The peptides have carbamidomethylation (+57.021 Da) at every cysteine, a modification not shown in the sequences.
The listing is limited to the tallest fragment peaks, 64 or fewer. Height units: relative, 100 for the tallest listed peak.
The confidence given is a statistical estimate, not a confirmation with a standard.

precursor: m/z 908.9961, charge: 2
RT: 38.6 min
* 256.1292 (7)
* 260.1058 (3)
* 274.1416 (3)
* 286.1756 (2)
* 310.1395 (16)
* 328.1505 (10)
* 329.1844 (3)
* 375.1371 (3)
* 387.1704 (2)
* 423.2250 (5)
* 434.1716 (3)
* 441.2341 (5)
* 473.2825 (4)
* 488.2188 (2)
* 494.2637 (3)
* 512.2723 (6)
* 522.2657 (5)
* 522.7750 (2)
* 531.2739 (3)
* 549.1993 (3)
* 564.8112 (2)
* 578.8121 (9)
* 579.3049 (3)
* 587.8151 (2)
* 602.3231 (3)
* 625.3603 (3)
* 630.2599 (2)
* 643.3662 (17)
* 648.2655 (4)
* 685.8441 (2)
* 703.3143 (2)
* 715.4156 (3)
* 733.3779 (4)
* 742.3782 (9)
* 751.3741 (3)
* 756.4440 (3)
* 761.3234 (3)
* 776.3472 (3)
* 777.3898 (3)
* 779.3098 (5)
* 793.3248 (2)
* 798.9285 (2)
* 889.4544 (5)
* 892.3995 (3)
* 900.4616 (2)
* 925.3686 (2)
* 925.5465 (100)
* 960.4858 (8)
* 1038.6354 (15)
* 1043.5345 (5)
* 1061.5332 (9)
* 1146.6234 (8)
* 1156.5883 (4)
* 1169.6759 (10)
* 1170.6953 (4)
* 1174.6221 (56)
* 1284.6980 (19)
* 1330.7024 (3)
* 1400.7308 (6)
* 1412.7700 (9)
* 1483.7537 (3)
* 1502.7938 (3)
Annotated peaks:
y6: 643.37
y7 +L: 756.44
b8: 889.45
b9 +A: 960.49
b10 +T: 1061.53
b10^2: 531.27
b11 +L: 1174.62
b11^2: 587.82
b13 +PE: 1400.73
b14^2 +T: 751.37
y6-H2O: 625.36
b10-H2O: 1043.53
b10-H2O^2: 522.27
b11-H2O: 1156.59
b11-H2O^2: 578.81
b11-NH3^2: 579.30
b14-H2O: 1483.75
b14-H2O^2: 742.38
b15-H2O^2: 798.93
a11: 1146.62
internal-LAT: 286.18
internal-PET-H2O: 310.14
internal-PET: 328.15
internal-TLPE: 441.23
internal-PETLA: 512.27
Rank 1: ARAENFSLATLPETLAL [good]
Elemental formula: C81H133N21O26
Calculated monoisotopic mass: 1815.9731 Da
Mass error: +2.5 ppm
Explained intensity: 45%
Bond coverage: 6 of 16
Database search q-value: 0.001
Neutral mass: 1815.978 Da
Cleavage: one end was not made by the enzyme
Order not shown by the fragments: A1-L8, P12-E13, L15-L17

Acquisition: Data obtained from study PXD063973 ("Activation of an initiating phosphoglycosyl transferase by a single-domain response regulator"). The sample originates from Myxococcus xanthus DK 1622. Recorded for this sample: strain: DK1622 background; material: cells. The peptides come from proteins digested with trypsin. Fragmentation: HCD; instrument: Orbitrap Exploris 480.